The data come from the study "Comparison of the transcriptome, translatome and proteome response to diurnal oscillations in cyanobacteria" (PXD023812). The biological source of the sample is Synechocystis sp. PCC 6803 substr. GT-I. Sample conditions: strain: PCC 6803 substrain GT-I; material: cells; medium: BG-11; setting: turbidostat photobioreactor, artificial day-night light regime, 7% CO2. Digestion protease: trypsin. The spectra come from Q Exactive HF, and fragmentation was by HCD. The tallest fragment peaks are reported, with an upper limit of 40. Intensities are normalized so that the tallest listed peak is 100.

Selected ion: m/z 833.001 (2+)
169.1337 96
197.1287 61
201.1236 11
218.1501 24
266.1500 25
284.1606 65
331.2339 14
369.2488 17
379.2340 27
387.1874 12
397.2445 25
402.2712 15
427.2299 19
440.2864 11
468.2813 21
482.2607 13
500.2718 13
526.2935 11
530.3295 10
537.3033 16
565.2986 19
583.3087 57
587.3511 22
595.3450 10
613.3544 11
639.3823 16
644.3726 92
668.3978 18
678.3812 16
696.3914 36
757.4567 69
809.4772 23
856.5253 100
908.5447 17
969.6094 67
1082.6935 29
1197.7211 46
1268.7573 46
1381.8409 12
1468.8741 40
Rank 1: PVSLADLIVLGGGAAIAK
Assignment confidence: very strong, 99%
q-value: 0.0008; From protein: Catalase-peroxidase (katG, P73911); Taxon: Synechocystis sp.; Stretches of unproven order: P1-V2, G13-A14, A17-K18
Peak annotations:
  169.13 a(2)
  197.13 b(2)
  201.12 y(2)-NH3
  218.15 y(2)
  266.15 b(3)-H2O
  284.16 b(3)
  331.23 y(3)
  369.25 a(4)
  379.23 y(9)++
  387.19 internal SLAD
  397.24 b(4)
  402.27 y(4)
  440.29 a(5)
  468.28 b(5)
  530.33 y(6)
  565.30 b(6)-H2O
  583.31 b(6)
  587.35 y(7)
  644.37 y(8)
  668.40 a(7)
  678.38 b(7)-H2O
  696.39 b(7)
  757.46 y(9)
  809.48 b(8)
  856.53 y(10)
  908.54 b(9)
  969.61 y(11)
  1082.69 y(12)
  1197.72 y(13)
  1268.76 y(14)
  1381.84 y(15)
  1468.87 y(16)